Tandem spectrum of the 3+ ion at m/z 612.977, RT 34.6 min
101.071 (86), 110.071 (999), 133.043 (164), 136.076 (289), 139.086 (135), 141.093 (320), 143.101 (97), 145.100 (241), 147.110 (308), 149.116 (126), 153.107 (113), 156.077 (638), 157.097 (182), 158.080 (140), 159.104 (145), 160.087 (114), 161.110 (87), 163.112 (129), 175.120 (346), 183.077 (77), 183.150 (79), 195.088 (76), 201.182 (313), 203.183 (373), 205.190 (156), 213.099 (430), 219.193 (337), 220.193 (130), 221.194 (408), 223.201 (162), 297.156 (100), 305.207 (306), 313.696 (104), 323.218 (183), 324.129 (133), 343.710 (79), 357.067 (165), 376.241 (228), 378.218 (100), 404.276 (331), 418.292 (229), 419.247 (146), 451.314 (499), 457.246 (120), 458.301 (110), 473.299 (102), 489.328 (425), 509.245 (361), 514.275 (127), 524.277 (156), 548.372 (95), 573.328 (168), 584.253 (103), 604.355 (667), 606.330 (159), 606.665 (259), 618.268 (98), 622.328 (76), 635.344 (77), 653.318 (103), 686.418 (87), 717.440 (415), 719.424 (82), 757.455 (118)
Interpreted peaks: none
Sequence: no confident match
Observed mass: 1835.909 Da

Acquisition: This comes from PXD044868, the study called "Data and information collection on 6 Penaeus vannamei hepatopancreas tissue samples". This sample is of Penaeus vannamei origin. Sample conditions: material: hepatopancreas; treatment: white spot syndrome virus infection; time: 12 h post infection. Proteins were subjected to digestion with trypsin. Source instrument: Q Exactive HF.